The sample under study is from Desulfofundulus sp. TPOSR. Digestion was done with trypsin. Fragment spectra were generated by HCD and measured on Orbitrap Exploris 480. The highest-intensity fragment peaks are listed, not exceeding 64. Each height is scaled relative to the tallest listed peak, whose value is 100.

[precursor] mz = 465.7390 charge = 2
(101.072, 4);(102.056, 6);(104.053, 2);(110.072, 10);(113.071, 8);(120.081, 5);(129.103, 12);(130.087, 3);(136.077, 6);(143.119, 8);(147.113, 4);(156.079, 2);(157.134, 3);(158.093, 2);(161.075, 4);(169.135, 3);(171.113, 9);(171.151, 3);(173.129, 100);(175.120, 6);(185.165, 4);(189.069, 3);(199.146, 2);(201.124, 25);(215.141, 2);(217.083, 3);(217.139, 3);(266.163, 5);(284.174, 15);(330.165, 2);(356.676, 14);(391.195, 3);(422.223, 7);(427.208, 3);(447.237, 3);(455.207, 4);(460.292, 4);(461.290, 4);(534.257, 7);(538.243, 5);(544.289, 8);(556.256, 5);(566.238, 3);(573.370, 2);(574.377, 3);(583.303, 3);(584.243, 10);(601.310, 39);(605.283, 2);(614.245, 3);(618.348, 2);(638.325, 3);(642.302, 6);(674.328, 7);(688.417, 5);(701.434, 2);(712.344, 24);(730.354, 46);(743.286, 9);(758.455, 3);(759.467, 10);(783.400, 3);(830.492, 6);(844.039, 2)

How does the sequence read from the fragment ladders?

The precursor ion (m/z 465.7390, charge 2+) has a neutral mass of 929.463 Da.

The y series is read from the C-terminus and starts from water plus a proton (19.018):
y1 147.113: +128.095 = K
y2 284.174: +137.061 = H
y3 447.237: +163.063 = Y
y4 544.289: +97.052 = P
y5 601.310: +57.021 = G
y6 730.354: +129.044 = E
Step from the last y ion to MH+: 200.12 = perhaps L/I + S, or T + V (order unknown)

b fragments, read from the N-terminus, starting with one proton (1.007):
b2 201.124: +200.117 = perhaps L/I + S, or T + V (order unknown)
b3 330.165: +129.041 = E

Partial sequence: <200.117>EGPYHK.

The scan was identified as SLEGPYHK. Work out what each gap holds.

200.117: SL, 200.116 by calculation
Calculated mass 929.461 Da; observed 929.463 Da.

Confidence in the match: 99%
Peak annotations:
ion	m/z
a2	173.129
y6	730.354
y5	601.310
b2	201.124
y6-H2O	712.344
y2	284.174
y6-H2O 2+	356.676
y1-H2O	129.103
imm H	110.072
y4	544.289
y7 2+	422.223
imm Y	136.077
imm E	102.056
y2-H2O	266.163
y1	147.113
internal-GPYH	455.207
y3	447.237
y1-NH3	130.087
b3	330.165